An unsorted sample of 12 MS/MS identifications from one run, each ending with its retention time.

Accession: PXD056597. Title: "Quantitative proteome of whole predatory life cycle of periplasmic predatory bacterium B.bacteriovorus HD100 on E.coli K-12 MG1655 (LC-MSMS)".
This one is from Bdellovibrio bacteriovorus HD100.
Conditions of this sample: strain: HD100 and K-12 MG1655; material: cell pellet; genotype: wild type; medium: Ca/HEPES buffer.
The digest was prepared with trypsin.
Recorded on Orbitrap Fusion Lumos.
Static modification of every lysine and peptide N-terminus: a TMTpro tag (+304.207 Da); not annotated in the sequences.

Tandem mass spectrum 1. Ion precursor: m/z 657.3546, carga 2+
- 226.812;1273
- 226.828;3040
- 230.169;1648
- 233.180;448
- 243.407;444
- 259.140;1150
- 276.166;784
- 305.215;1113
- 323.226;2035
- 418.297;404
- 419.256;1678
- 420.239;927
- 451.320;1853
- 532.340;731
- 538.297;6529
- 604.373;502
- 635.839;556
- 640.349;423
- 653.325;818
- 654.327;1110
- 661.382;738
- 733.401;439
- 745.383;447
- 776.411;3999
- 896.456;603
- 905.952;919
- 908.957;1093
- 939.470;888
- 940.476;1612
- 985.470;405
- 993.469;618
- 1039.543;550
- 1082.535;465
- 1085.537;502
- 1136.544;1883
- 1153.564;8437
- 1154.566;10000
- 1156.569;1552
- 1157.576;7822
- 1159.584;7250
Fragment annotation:
y2 +TR	276.166
y4 +YV	538.297
y5 +D	653.325
b1 +N	419.256
b2 +I	532.340
b3 +E	661.382
b4 +D	776.411
b5 +Y	939.470
y2-NH3	259.140
cleaved tag	305.215
First choice: NIEDYVTR (almost certain, 99%)
Recorded at 55.9 min

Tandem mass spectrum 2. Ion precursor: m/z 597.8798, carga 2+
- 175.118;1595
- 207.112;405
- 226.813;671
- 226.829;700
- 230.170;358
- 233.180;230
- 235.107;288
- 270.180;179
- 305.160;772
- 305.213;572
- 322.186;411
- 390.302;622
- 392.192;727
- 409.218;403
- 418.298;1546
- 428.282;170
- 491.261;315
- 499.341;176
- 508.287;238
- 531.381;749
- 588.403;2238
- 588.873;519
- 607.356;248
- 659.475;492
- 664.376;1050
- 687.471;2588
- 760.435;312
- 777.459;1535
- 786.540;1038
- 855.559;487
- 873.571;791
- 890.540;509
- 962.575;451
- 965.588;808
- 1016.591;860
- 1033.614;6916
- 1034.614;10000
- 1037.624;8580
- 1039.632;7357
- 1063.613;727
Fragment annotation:
y1 +R	175.118
y2 +F	322.186
y3 +S	409.218
y4 +V	508.287
y5 +V	607.356
y6 +G	664.376
y7 +L	777.459
b1 +L	418.298
b2 +L	531.381
b3 +G	588.403
b4 +V	687.471
b5 +V	786.540
b6 +S	873.571
y2-NH3	305.160
y3-NH3	392.192
y4-NH3	491.261
y7-NH3	760.435
b6-H2O	855.559
a1	390.302
a4	659.475
parent-H2O²⁺	588.873
internal LGV	270.180
cleaved tag	305.213
First choice: LLGVVSFR (almost certain, 99%)
Recorded at 83.0 min

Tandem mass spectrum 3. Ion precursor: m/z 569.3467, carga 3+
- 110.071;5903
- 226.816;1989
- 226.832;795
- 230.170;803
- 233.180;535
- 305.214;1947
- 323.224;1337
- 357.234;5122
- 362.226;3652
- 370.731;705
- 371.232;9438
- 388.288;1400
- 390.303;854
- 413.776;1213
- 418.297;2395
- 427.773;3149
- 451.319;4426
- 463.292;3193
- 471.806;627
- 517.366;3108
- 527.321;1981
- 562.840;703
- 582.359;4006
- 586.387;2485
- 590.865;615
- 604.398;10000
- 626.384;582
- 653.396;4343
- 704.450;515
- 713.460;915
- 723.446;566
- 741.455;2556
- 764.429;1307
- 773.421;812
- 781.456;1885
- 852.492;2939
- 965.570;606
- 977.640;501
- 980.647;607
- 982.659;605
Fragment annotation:
y1 +K	451.319
y2 +M	582.359
y3 +A	653.396
y4 +Q	781.456
y5 +A	852.492
y6 +L	965.570
b1 +L	418.297
b2 +V	517.366
b3 +S	604.398
b4 +H	741.455
b4²⁺	371.232
b5²⁺ +L	427.773
b6²⁺ +A	463.292
b7²⁺ +Q	527.321
b8²⁺ +A	562.840
y4-NH3	764.429
b3-H2O	586.387
b4-H2O	723.446
b4-H2O²⁺	362.226
a1	390.303
a4	713.460
imm. H	110.071
cleaved tag	305.214
First choice: LVSHLAQAMK (almost certain, 99%)
Recorded at 69.3 min

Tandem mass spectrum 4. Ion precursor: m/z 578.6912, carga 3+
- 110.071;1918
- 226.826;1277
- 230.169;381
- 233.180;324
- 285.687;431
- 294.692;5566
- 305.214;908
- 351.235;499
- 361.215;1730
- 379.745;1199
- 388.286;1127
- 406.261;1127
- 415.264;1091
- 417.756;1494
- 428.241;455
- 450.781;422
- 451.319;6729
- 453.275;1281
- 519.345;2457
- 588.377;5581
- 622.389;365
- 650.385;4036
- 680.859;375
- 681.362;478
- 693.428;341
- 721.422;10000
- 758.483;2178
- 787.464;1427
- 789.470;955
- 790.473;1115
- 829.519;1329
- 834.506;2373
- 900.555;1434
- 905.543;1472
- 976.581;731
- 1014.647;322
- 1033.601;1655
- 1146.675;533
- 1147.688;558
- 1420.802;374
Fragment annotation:
y1 +K	451.319
y2 +H	588.377
y2²⁺	294.692
y3²⁺ +L	351.235
y4 +G	758.483
y4²⁺	379.745
y5 +A	829.519
y5²⁺	415.264
y6 +A	900.555
y6²⁺	450.781
b1 +T	406.261
b2 +L	519.345
b3 +M	650.385
b4 +A	721.422
b5 +I	834.506
b6 +A	905.543
b7 +A	976.581
b8 +G	1033.601
b9 +L	1146.675
a3	622.389
a4	693.428
imm. H	110.071
cleaved tag	305.214
b9+i	1147.688
First choice: TLMAIAAGLHK (almost certain, 99%)
Recorded at 79.8 min

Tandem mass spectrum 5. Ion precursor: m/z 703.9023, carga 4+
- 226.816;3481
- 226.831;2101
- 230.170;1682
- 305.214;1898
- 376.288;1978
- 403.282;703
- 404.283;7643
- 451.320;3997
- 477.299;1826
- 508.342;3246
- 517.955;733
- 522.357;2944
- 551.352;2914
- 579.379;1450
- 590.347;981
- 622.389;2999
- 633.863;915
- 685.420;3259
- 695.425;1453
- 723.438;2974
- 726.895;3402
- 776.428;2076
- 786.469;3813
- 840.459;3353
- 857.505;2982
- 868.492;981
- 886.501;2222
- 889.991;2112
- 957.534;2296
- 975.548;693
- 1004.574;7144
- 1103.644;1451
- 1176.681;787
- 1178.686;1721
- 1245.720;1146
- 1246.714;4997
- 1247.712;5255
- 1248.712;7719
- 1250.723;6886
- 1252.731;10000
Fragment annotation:
y1 +K	451.320
y2 +G	508.342
y3 +A	579.379
b3²⁺ +SEK	477.299
b5²⁺ +PE	590.347
b6²⁺ +S	633.863
b8²⁺ +GE	726.895
b9²⁺ +V	776.428
b10²⁺ +Q	840.459
b11²⁺ +V	889.991
b6-H2O	1248.712
cleaved tag	305.214
First choice: SEKPESGEVQVVVADAAGK (almost certain, 99%)
Likely co-fragmented peptide: VFATYAK/2 at m/z 704.43, with y2 522.357, b2 551.352, b3 622.389, y3 685.420, b4 723.438, y4 786.469, y5 857.505, b5 886.501, b6 957.534, y6 1004.574
Recorded at 65.5 min

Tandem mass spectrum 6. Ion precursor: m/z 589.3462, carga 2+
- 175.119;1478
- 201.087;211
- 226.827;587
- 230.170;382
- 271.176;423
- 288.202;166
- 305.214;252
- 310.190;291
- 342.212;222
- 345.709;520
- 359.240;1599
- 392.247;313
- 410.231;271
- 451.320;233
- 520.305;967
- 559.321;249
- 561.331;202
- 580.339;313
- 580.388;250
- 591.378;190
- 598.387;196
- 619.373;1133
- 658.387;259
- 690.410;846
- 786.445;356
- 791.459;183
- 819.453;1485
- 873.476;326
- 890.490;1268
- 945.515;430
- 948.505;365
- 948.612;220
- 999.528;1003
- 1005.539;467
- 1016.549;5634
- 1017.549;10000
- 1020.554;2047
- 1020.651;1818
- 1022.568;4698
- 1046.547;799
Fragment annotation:
y1 +R	175.119
y2 +L	288.202
y3 +A	359.240
y5 +AE	559.321
y6 +V	658.387
y7 +Q	786.445
b1 +S	392.247
b2 +Q	520.305
b3 +V	619.373
b4 +A	690.410
b5 +E	819.453
b6 +A	890.490
y2-NH3	271.176
y3-NH3	342.212
a3	591.378
a5	791.459
parent-H2O²⁺	580.339
cleaved tag	305.214
First choice: SQVAEALR (almost certain, 99%)
Recorded at 46.0 min

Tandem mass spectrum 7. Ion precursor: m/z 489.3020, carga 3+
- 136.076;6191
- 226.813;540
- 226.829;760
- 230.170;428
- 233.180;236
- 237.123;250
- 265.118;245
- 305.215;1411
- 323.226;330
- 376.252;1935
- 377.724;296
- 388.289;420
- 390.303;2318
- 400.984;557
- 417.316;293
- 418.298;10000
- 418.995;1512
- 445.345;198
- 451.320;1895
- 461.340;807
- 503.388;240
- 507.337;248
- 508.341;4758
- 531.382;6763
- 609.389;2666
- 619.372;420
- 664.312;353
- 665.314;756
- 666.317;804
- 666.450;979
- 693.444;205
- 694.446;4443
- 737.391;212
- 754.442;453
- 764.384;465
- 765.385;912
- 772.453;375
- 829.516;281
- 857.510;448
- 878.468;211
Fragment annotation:
y1 +K	451.320
y2 +G	508.341
y3 +T	609.389
y4 +Y	772.453
b1 +I	418.298
b2 +L	531.382
b3 +Y	694.446
b4 +Y	857.510
y4-H2O	754.442
y4-H2O²⁺	377.724
a1	390.303
a2	503.388
a3	666.450
a4	829.516
internal YT-CO	237.123
internal YT	265.118
imm. Y	136.076
cleaved tag	305.215
First choice: ILYYTGK (almost certain, 99%)
Recorded at 70.6 min

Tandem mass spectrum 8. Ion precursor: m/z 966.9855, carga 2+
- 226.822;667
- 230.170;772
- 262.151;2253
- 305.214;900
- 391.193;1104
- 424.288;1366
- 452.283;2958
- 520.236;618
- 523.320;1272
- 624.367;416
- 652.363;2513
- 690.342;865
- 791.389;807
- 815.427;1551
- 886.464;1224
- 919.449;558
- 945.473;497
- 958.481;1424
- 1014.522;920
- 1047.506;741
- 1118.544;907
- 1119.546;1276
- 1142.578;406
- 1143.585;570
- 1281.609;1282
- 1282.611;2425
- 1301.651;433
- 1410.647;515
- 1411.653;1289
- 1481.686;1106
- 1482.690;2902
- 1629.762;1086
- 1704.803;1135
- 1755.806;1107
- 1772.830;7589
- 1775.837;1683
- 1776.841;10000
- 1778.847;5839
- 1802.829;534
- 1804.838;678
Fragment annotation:
y2 +SR	262.151
y3 +E	391.193
y4 +E	520.236
y6 +GI	690.342
y7 +T	791.389
y8 +Q	919.449
y9 +Q	1047.506
y10 +A	1118.544
y11 +Y	1281.609
y12 +E	1410.647
y13 +A	1481.686
b1 +F	452.283
b2 +A	523.320
b3 +E	652.363
b4 +Y	815.427
b5 +A	886.464
b6 +Q	1014.522
b7 +Q	1142.578
a1	424.288
a3	624.367
cleaved tag	305.214
b7+i	1143.585
First choice: FAEYAQQTGIEESR (almost certain, 99%)
Recorded at 60.5 min

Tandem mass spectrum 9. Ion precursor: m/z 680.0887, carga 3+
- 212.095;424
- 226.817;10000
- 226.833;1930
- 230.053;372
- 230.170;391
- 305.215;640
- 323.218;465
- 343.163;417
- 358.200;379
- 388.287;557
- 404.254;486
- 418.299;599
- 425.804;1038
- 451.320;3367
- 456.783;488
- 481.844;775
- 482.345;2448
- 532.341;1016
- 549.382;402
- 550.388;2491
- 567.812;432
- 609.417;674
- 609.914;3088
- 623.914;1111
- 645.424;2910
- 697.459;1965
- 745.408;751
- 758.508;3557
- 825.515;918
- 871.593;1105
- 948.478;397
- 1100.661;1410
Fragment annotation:
y1 +K	451.320
y2 +V	550.388
y3 +F	697.459
y4 +Q	825.515
b1 +L	418.299
b2 +N	532.341
b3 +L	645.424
b4 +I	758.508
b5 +I	871.593
b8 +GDG	1100.661
internal IGDG	343.163
cleaved tag	305.215
First choice: LNLIIGDGIQFVK (almost certain, 99%)
Recorded at 92.2 min

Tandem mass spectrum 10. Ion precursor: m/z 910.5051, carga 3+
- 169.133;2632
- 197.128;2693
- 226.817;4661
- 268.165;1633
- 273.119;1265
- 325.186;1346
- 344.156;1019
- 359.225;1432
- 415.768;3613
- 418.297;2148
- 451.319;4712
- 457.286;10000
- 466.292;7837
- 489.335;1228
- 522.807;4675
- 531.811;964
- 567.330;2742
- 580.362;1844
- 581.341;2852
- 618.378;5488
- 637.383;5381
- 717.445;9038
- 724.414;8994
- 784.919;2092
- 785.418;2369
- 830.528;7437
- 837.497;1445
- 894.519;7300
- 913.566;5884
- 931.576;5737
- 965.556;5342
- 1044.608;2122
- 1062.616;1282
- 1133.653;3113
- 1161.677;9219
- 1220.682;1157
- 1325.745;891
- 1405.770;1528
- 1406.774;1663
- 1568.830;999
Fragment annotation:
y1 +K	451.319
y2 +E	580.362
y3 +G	637.383
y4 +S	724.414
y5 +L	837.497
y6 +G	894.519
y7 +A	965.556
y9 +PV	1161.677
y9²⁺	581.341
b1 +L	418.297
b2 +A	489.335
b3 +E	618.378
b4 +V	717.445
b5 +L	830.528
b6 +T	931.576
b7 +M	1062.616
b8 +A	1133.653
b9 +S	1220.682
b11 +GQ	1405.770
b12 +Y	1568.830
b6-H2O	913.566
b7-H2O	1044.608
internal PV-CO	169.133
internal PV	197.128
internal PVA	268.165
internal SGQ	273.119
internal PVAG	325.186
internal ASGQ	344.156
b11+i	1406.774
First choice: LAEVLTMASGQYPVAGLSGEK (almost certain, 99%)
Recorded at 89.8 min

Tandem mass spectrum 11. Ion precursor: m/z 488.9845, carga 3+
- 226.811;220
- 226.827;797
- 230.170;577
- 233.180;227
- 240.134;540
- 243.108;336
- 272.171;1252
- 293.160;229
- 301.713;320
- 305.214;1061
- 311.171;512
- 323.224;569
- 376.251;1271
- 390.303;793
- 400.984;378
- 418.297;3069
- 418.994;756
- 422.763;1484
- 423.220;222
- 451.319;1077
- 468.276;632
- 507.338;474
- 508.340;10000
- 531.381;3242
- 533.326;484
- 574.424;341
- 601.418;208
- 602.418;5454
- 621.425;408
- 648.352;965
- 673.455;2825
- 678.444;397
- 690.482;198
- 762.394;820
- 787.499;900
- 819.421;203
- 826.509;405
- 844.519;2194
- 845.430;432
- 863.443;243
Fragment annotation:
y1 +K	451.319
y2 +G	508.340
y3 +I	621.425
y4 +G	678.444
b1 +I	418.297
b2 +L	531.381
b3 +A	602.418
b4 +A	673.455
b5 +N	787.499
b6 +G	844.519
b6-H2O	826.509
a1	390.303
a3	574.424
internal ANG	243.108
cleaved tag	305.214
First choice: ILAANGIGK (almost certain, 99%)
Recorded at 67.0 min

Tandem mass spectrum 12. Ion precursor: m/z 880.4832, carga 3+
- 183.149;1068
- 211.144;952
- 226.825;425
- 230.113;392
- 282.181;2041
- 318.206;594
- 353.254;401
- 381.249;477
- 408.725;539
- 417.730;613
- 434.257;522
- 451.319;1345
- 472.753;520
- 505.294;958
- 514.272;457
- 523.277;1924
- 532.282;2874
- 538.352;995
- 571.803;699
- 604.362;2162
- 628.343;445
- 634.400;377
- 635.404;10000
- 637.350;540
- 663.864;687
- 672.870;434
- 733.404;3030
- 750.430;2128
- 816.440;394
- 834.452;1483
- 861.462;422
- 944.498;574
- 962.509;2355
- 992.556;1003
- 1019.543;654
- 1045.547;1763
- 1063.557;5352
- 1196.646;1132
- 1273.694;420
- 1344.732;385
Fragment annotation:
y1 +K	451.319
y2 +S	538.352
y3 +P	635.404
y3²⁺	318.206
y4 +D	750.430
y6 +IE	992.556
y8 +GF	1196.646
b1 +E	434.257
b2 +A	505.294
b3 +V	604.362
b4 +E	733.404
b5 +T	834.452
b6 +Q	962.509
b7 +T	1063.557
b9 +PI	1273.694
b10 +A	1344.732
y5-H2O	861.462
b5-H2O	816.440
b6-H2O	944.498
b7-H2O	1045.547
internal PI-CO	183.149
internal PI	211.144
internal TQ	230.113
internal PIA	282.181
internal PIAV	381.249
First choice: EAVETQTPIAVGFIEDPSK (almost certain, 99%)
Recorded at 81.1 min